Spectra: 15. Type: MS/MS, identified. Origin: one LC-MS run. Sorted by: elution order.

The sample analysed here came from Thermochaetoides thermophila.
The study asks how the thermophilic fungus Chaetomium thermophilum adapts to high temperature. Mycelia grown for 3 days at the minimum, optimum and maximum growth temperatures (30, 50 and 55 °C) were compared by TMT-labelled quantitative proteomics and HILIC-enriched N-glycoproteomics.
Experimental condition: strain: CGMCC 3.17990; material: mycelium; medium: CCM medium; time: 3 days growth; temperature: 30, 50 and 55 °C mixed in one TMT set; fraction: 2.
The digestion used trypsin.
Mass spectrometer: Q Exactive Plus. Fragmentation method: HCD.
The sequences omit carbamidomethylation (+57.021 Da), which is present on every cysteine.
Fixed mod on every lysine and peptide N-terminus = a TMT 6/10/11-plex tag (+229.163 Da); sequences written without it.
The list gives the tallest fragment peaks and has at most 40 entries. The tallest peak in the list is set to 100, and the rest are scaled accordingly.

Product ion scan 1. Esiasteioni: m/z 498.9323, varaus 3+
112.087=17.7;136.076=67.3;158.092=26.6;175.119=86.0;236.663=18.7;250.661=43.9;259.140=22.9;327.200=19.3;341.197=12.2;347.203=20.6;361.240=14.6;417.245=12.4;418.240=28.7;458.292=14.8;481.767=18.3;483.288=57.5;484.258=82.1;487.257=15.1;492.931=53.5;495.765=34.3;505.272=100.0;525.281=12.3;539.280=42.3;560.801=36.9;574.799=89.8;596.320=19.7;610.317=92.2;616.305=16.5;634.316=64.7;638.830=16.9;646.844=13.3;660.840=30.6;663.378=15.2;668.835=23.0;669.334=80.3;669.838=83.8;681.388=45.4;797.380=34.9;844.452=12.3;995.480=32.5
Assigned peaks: 175.119 y1 +R, 347.203 y3 +AT, 418.240 y4 +A, 505.272 y5 +S, 634.316 y6 +E, 797.380 y7 +Y, 995.480 y9 +PT, 250.661 b2++ +NR, 495.765 b6++, 539.280 b7++ +S, 574.799 b8++ +A, 610.317 b9++ +A, 660.840 b10++ +T, 158.092 y1-NH3, 259.140 y2-NH3, 487.257 y5-H2O, 616.305 y6-H2O, 483.288 b2-NH3, 681.388 b4-NH3, 341.197 b4-NH3++, 844.452 b5-NH3, 492.931 precursor-H2O+++, 112.087 immonium R-NH3, 136.076 immonium Y
Rank 1: NRPTYESAATR
P(correct): 99%
Modifications: only the fixed ones; Formula: C60[13C]4H104N19[15N]O21; Precursor error: -2.6 ppm; Cleavages seen: 8 of 10

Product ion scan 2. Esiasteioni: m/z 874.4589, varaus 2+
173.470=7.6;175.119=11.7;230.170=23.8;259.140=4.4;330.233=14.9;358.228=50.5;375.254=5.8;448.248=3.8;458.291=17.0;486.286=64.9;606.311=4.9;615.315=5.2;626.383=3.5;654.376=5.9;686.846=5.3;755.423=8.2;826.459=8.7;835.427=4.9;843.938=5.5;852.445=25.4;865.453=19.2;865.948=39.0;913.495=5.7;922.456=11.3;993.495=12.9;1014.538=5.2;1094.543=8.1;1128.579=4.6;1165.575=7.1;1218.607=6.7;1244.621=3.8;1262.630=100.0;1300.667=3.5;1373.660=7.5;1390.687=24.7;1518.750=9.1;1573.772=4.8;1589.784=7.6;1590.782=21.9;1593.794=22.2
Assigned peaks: 175.119 y1 +R, 448.248 y4 +TAT, 835.427 y8, 922.456 y9 +S, 993.495 y10 +A, 1094.543 y11 +T, 1165.575 y12 +A, 1262.630 y13 +P, 1390.687 y14 +Q, 358.228 b1 +Q, 486.286 b2 +Q, 654.376 b4 +PA, 755.423 b5 +T, 826.459 b6 +A, 913.495 b7 +S, 1014.538 b8 +T, 1128.579 b9 +N, 1300.667 b11 +TA, 259.140 y2-NH3, 1244.621 y13-H2O, 1373.660 y14-NH3, 686.846 y14-H2O++, 330.233 a1, 458.291 a2, 626.383 a4, 865.453 precursor-H2O++, 865.948 precursor-NH3++, 230.170 intact tag
Rank 1: QQPATASTNTATATR
P(correct): 99%
Modifications: only the fixed ones; Formula: C68[13C]4H123N22[15N]O27; Precursor error: -1.8 ppm; Cleavages seen: 11 of 14

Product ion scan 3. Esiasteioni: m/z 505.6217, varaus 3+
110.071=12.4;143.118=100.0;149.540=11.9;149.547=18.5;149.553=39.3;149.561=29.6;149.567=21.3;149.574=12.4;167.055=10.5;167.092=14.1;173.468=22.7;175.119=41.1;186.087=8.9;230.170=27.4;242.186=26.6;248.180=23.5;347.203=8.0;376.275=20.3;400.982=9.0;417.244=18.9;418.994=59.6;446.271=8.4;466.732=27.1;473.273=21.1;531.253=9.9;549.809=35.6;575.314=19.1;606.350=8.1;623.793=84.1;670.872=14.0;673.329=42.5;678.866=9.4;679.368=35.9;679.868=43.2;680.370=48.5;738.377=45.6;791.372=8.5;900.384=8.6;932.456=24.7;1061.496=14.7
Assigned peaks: 175.119 y1 +R, 417.244 y3 +LE, 791.372 y6 +MQD, 549.809 b5++, 606.350 b6++ +L, 670.872 b7++ +E, 110.071 immonium H, 230.170 intact tag
Rank 1: KHMQDLER
P(correct): 90%
Modifications: only the fixed ones; Formula: C59[13C]8H113N17[15N]2O18S; Precursor error: -0.5 ppm; Cleavages seen: 4 of 7

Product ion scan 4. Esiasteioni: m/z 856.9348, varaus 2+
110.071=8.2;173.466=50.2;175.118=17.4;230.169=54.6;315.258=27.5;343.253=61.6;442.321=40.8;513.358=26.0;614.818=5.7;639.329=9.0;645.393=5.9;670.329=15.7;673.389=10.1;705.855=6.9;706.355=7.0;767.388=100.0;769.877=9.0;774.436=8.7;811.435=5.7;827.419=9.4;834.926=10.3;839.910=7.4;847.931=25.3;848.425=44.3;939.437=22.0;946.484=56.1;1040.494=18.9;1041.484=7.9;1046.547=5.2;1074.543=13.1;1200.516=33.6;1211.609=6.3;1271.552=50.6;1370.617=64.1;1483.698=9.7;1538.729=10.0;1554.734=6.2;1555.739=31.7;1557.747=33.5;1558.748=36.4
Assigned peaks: 175.118 y1 +R, 639.329 y5, 767.388 y7 +GA, 939.437 y9 +GD, 1200.516 y11 +CT, 1271.552 y12 +A, 1370.617 y13 +V, 343.253 b1 +I, 442.321 b2 +V, 513.358 b3 +A, 673.389 b4 +C, 774.436 b5 +T, 946.484 b7 +GD, 1074.543 b9 +GA, 1211.609 b10 +H, 670.329 b11++ +Q, 705.855 b12++ +A, 769.877 b13++ +Q, 315.258 a1, 645.393 a4, 1046.547 a9, 847.931 precursor-H2O++, 848.425 precursor-NH3++, 110.071 immonium H, 230.169 intact tag, 706.355 b12++ isotope
Rank 1: IVACTGDGAHQAQR
P(correct): 99%
Modifications: only the fixed ones; Formula: C67[13C]4H118N23[15N]O23S; Precursor error: -4.5 ppm; Cleavages seen: 11 of 13

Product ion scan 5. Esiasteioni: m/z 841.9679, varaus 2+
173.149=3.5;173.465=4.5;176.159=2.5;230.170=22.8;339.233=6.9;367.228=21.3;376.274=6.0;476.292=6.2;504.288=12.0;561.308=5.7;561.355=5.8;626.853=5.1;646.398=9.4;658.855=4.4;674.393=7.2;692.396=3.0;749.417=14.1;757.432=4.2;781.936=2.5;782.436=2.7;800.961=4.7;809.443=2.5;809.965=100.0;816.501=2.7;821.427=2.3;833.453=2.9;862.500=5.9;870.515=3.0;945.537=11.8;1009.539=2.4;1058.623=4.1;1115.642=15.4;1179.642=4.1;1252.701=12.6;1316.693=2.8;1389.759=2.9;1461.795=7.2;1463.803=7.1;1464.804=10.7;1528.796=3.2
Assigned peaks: 376.274 y1 +K, 561.355 y3 +GQ, 692.396 y4 +M, 749.417 y5 +G, 862.500 y6 +I, 1009.539 y7 +M(+15.99), 1179.642 y9 +GI, 1316.693 y10 +H, 658.855 y10++, 367.228 b1 +H, 504.288 b2 +H, 561.308 b3 +G, 674.393 b4 +I, 821.427 b5 +M(+15.99), 945.537 y7-CH4SO, 1058.623 y8-CH4SO, 1115.642 y9-CH4SO, 1252.701 y10-CH4SO, 626.853 y10-CH4SO++, 757.432 b5-CH4SO, 870.515 b6-CH4SO, 339.233 a1, 476.292 a2, 646.398 a4, 809.965 precursor-CH4SO++, 833.453 precursor-NH3++, 230.170 intact tag
Rank 1: HHGIM(+15.99)IGMGQK
P(correct): 99%
Modifications: oxidation on M5; Formula: C67[13C]8H125N19[15N]2O18S2; Precursor error: +3.0 ppm; Cleavages seen: 9 of 10

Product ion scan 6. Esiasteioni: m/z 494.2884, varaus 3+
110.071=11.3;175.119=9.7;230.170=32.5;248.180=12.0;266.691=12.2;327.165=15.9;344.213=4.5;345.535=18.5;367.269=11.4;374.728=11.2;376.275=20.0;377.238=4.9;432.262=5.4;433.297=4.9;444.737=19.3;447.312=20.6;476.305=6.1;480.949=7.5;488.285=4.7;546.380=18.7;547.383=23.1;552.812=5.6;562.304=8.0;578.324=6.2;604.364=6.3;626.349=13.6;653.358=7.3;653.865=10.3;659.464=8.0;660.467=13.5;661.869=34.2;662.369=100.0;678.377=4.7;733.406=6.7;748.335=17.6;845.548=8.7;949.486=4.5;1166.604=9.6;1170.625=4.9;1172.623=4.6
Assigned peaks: 175.119 y1 +R, 266.691 y2++ +K, 374.728 y4++ +SE, 552.812 y7++ +VQE, 377.238 b1 +F, 476.305 b2 +V, 604.364 b3 +Q, 733.406 b4 +E, 949.486 b6 +SE, 488.285 precursor-H2O+++, 230.170 intact tag
Rank 1: FVQESEKR
P(correct): 90%
Modifications: only the fixed ones; Formula: C60[13C]8H111N15[15N]2O19; Precursor error: -1.2 ppm; Cleavages seen: 6 of 7

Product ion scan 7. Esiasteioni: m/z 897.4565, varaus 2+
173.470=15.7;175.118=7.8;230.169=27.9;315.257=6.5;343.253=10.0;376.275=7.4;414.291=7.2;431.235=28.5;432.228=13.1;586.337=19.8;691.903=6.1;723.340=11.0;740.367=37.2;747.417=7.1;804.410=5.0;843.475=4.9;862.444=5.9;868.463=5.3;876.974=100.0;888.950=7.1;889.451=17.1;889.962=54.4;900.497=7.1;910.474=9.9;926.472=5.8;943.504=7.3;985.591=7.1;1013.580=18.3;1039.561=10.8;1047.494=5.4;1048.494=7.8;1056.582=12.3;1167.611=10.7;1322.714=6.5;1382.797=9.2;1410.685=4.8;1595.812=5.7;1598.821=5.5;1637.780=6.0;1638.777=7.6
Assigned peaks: 376.275 y1 +K, 747.417 y4 +QNE, 862.444 y5 +D, 432.228 b2 +SD, 804.410 b5 +QML, 1047.494 b7 +QD, 888.950 precursor-NH3++, 230.169 intact tag
Rank 1: SDQMLQDQNEK
P(correct): 90%
Modifications: only the fixed ones; Formula: C68[13C]8H126N18[15N]2O27S; Precursor error: -2.6 ppm; Cleavages seen: 5 of 10

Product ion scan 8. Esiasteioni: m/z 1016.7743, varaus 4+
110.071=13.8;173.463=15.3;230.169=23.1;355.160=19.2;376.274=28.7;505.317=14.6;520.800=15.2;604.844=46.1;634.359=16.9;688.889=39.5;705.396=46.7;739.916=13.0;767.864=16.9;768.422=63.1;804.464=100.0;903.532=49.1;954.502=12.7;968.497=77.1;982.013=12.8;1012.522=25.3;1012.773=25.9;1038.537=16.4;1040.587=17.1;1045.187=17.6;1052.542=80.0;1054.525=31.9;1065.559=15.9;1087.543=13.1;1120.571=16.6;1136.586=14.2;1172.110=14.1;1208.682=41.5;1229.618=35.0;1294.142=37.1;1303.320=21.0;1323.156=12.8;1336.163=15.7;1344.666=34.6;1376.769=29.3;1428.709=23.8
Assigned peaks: 376.274 y1 +K, 505.317 y2 +E, 634.359 y3 +E, 705.396 y4 +A, 804.464 y5 +V, 903.532 y6 +V, 1040.587 y7 +H, 520.800 y7++, 1208.682 y9 +PA, 604.844 y9++, 1376.769 y11 +PA, 688.889 y11++, 768.422 b10++, 968.497 b14++, 1052.542 b16++ +PA, 1136.586 b18++ +PA, 1172.110 b19++ +A, 1229.618 b20++ +D, 1294.142 b21++ +E, 1344.666 b22++ +T, 1428.709 b24++ +PA, 1054.525 b27+++ +PAH, 1087.543 b28+++ +V, 1120.571 b29+++ +V, 1012.522 precursor-NH3++++, 355.160 int(PAAD), 110.071 immonium H, 230.169 intact tag, 1012.773 precursor-NH3++++ isotope
Rank 1: SATTTTQEEKPSSEPAPAADETPAPAHVVAEEK
P(correct): 99%
Modifications: only the fixed ones; Formula: C166[13C]12H286N41[15N]3O63; Precursor error: -4.0 ppm; Cleavages seen: 16 of 32

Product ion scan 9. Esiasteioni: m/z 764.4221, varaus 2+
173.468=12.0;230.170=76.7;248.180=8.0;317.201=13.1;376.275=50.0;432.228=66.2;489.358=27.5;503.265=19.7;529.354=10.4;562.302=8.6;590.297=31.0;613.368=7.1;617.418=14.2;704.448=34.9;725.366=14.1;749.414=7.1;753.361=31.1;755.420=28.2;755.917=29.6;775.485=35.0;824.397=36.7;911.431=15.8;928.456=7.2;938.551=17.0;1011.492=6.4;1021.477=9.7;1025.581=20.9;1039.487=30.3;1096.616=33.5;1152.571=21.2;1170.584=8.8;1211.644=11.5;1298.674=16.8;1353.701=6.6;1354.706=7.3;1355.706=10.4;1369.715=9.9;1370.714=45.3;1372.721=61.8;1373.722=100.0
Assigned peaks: 376.275 y1 +K, 489.358 y2 +L, 617.418 y3 +Q, 704.448 y4 +S, 775.485 y5 +A, 938.551 y6 +Y, 1025.581 y7 +S, 1096.616 y8 +A, 1211.644 y9 +D, 317.201 b1 +S, 432.228 b2 +D, 503.265 b3 +A, 590.297 b4 +S, 753.361 b5 +Y, 824.397 b6 +A, 911.431 b7 +S, 1039.487 b8 +Q, 1152.571 b9 +L, 1021.477 b8-H2O, 562.302 a4, 725.366 a5, 1011.492 a8, 755.420 precursor-H2O++, 230.170 intact tag, 755.917 precursor-H2O++ isotope
Rank 1: SDASYASQLK
P(correct): 99%
Modifications: only the fixed ones; Formula: C61[13C]8H112N14[15N]2O22; Precursor error: -3.3 ppm; Cleavages seen: 9 of 9

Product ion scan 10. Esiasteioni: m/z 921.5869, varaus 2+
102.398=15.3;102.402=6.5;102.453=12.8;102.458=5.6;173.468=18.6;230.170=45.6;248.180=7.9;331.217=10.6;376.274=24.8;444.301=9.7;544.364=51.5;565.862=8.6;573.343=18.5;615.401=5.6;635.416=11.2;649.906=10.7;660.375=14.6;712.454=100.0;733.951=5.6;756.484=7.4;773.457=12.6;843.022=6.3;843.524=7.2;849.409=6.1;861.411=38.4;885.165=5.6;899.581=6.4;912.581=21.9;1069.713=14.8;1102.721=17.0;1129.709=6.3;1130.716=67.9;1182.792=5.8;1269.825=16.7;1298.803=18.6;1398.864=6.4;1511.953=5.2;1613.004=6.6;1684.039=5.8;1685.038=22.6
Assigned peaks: 376.274 y1 +K, 544.364 y3 +PA, 615.401 y4 +A, 712.454 y5 +P, 1069.713 y6 +K, 1182.792 y7 +L, 1269.825 y8 +S, 635.416 y8++, 1398.864 y9 +E, 1511.953 y10 +L, 756.484 y10++, 331.217 b1 +T, 444.301 b2 +L, 573.343 b3 +E, 660.375 b4 +S, 773.457 b5 +L, 1130.716 b6 +K, 565.862 b6++, 1298.803 b8 +PA, 649.906 b8++, 733.951 b10++ +PA, 1102.721 a6, 912.581 precursor-H2O++, 230.170 intact tag
Rank 1: TLESLKPAPAK
P(correct): 99%
Modifications: only the fixed ones; Formula: C76[13C]12H151N16[15N]3O22; Precursor error: -0.1 ppm; Cleavages seen: 9 of 10

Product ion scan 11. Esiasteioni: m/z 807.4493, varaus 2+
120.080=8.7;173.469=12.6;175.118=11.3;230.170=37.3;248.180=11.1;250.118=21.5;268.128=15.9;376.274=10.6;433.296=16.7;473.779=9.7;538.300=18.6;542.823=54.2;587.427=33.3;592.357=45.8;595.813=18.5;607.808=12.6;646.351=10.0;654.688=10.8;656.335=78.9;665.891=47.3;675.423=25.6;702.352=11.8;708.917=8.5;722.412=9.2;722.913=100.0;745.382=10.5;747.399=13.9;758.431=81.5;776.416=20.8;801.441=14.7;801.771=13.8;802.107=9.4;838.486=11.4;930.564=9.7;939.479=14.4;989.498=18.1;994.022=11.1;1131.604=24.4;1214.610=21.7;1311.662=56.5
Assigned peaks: 376.274 y1 +K, 675.423 y4 +PTT, 838.486 y5 +Y, 776.416 b5, 939.479 b6 +Y, 230.170 intact tag
Rank 1: SMSLQYPTTK
P(correct): 90%
Modifications: only the fixed ones; Formula: C66[13C]8H122N14[15N]2O21S; Precursor error: -3.7 ppm; Cleavages seen: 3 of 9

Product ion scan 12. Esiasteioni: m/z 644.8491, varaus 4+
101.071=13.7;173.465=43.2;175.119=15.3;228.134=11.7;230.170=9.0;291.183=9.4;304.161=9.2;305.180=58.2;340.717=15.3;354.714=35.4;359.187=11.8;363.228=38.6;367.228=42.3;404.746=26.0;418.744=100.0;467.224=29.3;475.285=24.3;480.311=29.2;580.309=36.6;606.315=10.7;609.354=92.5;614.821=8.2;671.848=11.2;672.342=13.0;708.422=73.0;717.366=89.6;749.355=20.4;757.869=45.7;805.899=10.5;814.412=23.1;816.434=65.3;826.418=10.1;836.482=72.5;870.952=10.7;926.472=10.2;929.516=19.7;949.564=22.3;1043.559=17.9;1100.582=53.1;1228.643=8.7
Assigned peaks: 175.119 y1 +R, 304.161 y2 +E, 467.224 y3 +Y, 580.309 y4 +L, 717.366 y5 +H, 359.187 y5++, 816.434 y6 +V, 929.516 y7 +I, 1043.559 y8 +N, 1100.582 y9 +G, 1228.643 y10 +Q, 614.821 y10++, 671.848 y11++ +N, 757.869 y13++ +GD, 814.412 y14++ +L, 870.952 y15++ +L, 367.228 b1 +H, 480.311 b2 +I, 609.354 b3 +E, 305.180 b3++, 708.422 b4 +V, 354.714 b4++, 836.482 b5 +Q, 418.744 b5++, 949.564 b6 +L, 475.285 b6++, 606.315 y10-NH3++, 749.355 y13-NH3++, 805.899 y14-NH3++, 926.472 y16-NH3++, 228.134 int(VQ), 101.071 immonium Q, 230.170 intact tag
Rank 1: HIEVQLLGDNQGNIVHLYER
P(correct): 99%
Modifications: only the fixed ones; Formula: C111[13C]4H183N32[15N]O34; Precursor error: -1.4 ppm; Cleavages seen: 18 of 19

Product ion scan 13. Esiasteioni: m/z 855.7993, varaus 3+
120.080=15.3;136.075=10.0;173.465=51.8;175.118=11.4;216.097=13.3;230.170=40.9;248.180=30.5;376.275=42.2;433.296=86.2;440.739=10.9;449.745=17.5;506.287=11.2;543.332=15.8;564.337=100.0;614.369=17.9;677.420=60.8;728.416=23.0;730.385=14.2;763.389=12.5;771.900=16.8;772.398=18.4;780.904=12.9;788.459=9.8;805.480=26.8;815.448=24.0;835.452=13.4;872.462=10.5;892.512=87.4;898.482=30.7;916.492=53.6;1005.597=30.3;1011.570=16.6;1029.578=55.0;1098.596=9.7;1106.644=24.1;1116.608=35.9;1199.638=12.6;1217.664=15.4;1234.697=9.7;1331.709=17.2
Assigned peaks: 376.275 y1 +K, 433.296 y2 +G, 564.337 y3 +M, 677.420 y4 +L, 805.480 y5 +Q, 892.512 y6 +S, 1005.597 y7 +L, 1106.644 y8 +T, 1234.697 y9 +Q, 543.332 b3 +LAE, 614.369 b4 +A, 728.416 b5 +N, 815.448 b6 +S, 916.492 b7 +T, 1029.578 b8 +L, 1116.608 b9 +S, 1217.664 b10 +T, 1331.709 b11 +N, 788.459 y5-NH3, 898.482 b7-H2O, 1011.570 b8-H2O, 1098.596 b9-H2O, 1199.638 b10-H2O, 216.097 int(TN), 230.170 intact tag
Rank 1: LAEANSTLSTNQTLSQLMGK
P(correct): 99%
Modifications: only the fixed ones; Formula: C103[13C]8H191N27[15N]2O37S; Precursor error: -4.9 ppm; Cleavages seen: 17 of 19

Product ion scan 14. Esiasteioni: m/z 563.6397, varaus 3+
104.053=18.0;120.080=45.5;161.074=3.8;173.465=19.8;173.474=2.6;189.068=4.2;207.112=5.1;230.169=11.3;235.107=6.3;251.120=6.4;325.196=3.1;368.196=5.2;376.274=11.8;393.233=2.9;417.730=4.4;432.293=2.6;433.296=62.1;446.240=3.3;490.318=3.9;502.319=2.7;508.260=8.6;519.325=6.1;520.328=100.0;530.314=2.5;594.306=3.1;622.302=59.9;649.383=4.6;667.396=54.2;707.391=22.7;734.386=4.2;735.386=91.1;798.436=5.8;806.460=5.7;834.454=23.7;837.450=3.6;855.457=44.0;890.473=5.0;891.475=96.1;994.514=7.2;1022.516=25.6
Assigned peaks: 376.274 y1 +K, 433.296 y2 +G, 520.328 y3 +S, 667.396 y4 +F, 798.436 y5 +M, 855.457 y6 +G, 393.233 b1 +Y, 508.260 b2 +D, 622.302 b3 +N, 735.386 b4 +L, 834.454 b5 +V, 891.475 b6 +G, 1022.516 b7 +M, 502.319 y3-H2O, 649.383 y4-H2O, 325.196 y4-H2O++, 837.450 y6-H2O, 594.306 a3, 707.391 a4, 806.460 a5, 994.514 a7, 161.074 int(GM-CO), 189.068 int(GM), 207.112 int(FS-CO), 235.107 int(FS), 104.053 immonium M, 120.080 immonium F, 230.169 intact tag
Rank 1: YDNLVGMFSGK
P(correct): 99%
Modifications: only the fixed ones; Formula: C71[13C]8H123N15[15N]2O21S; Precursor error: -2.2 ppm; Cleavages seen: 10 of 10

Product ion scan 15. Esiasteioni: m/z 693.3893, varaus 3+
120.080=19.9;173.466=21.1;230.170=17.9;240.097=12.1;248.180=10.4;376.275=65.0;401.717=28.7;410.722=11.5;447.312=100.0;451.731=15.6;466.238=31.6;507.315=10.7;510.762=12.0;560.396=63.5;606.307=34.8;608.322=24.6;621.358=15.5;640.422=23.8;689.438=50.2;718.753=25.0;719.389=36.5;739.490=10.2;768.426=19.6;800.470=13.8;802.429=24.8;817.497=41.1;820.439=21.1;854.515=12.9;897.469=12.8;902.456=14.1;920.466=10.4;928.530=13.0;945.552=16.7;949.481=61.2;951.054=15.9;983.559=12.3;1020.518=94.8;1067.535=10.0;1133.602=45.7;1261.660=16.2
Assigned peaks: 376.275 y1 +K, 447.312 y2 +A, 560.396 y3 +I, 689.438 y4 +E, 817.497 y5 +Q, 945.552 y6 +Q, 606.307 b3 +FND, 719.389 b4 +L, 820.439 b5 +T, 949.481 b6 +E, 1020.518 b7 +A, 1133.602 b8 +L, 1261.660 b9 +Q, 800.470 y5-NH3, 928.530 y6-NH3, 802.429 b5-H2O, 120.080 immonium F, 230.170 intact tag
Rank 1: FNDLTEALQQEIAK
P(correct): 99%
Modifications: only the fixed ones; Formula: C87[13C]8H154N20[15N]2O29; Precursor error: -0.0 ppm; Cleavages seen: 11 of 13